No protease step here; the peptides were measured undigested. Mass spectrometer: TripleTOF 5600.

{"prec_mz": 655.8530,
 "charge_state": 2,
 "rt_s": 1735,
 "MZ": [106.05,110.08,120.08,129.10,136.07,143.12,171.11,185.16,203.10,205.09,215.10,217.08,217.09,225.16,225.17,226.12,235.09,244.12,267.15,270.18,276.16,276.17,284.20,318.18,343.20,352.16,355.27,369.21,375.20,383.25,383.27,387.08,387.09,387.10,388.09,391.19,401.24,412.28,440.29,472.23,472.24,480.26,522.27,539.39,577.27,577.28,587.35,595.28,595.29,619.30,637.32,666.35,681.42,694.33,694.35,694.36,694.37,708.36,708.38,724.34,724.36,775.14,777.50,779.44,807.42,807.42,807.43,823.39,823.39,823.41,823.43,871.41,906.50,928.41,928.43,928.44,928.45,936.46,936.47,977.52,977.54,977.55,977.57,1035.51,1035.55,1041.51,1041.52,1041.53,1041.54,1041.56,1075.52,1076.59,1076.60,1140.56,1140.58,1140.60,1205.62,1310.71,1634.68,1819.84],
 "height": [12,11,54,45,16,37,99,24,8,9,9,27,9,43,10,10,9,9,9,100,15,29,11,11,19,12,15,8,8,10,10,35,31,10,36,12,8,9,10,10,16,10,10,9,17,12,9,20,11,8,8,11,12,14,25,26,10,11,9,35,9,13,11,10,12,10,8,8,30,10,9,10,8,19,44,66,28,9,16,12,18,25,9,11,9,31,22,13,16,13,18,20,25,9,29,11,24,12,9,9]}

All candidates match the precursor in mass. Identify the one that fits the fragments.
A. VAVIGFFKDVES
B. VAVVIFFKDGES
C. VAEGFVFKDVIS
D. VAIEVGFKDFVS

A - VAVIGFFKDVES. b and y ions with a match: 15 for A, 7 for B, 4 for C and 5 for D.

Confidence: near certain, 99%
Peak annotations: 106.05 y1; 120.08 immonium F; 143.12 a2; 171.11 b2; 217.08 y2-H2O; 235.09 y2; 270.18 b3; 284.20 internal AVI; 318.18 internal IGF; 343.20 internal KDV; 352.16 internal GFF; 355.27 a4; 383.27 b4; 440.29 b5; 480.26 internal GFFK; 577.28 y5; 587.35 b6; 724.36 y6; 871.41 y7; 928.44 y8; 977.55 b9; 1041.52 y9; 1076.60 b10; 1140.60 y10